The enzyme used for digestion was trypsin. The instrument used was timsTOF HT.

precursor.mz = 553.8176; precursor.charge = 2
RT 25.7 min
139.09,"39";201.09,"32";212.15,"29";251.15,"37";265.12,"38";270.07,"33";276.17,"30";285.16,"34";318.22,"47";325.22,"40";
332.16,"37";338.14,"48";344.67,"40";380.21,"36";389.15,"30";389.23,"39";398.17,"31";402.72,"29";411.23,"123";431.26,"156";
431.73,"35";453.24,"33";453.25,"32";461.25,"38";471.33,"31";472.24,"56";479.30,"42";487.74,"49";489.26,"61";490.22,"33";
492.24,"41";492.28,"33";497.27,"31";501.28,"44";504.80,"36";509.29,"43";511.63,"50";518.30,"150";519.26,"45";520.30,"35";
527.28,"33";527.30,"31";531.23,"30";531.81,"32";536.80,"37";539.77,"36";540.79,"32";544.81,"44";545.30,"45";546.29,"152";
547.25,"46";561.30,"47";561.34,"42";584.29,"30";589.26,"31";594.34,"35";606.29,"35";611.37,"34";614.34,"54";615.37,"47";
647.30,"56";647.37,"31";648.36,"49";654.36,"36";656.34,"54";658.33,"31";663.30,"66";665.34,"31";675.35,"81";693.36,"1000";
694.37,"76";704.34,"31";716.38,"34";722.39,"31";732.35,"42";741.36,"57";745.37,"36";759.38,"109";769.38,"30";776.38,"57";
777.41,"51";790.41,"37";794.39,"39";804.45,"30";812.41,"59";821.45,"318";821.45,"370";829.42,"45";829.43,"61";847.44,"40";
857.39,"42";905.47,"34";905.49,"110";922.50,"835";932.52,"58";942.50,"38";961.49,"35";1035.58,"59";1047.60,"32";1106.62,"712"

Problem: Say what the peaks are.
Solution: y4 431.26, y5 +D 546.29, y6 +F 693.36, y7 +K 821.45, y7 2+ 411.23, y8 +T 922.50, y9 +L 1035.58, y9 2+ 518.30, b5 561.34, b7 +DN 790.41, b8 +G 847.44, y6-H2O 675.35, y7-NH3 2+ 402.72, y8-NH3 905.47, y8-NH3 2+ 453.24, y9-H2O 2+ 509.29, b8-H2O 829.42, b9-H2O 942.50, b9-NH3 2+ 472.24, parent-H2O 2+ 544.81, parent-NH3 2+ 545.30, parent 1106.62, internal-KF 276.17

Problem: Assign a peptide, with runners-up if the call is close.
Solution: ALTKFDNGLK
Certainty: confident

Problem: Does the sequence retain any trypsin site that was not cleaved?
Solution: The peptide has 1, after K4.

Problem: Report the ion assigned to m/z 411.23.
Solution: Peak at m/z 411.23, assigned y7 2+: the last 7 residues (KFDNGLK), charge 2+.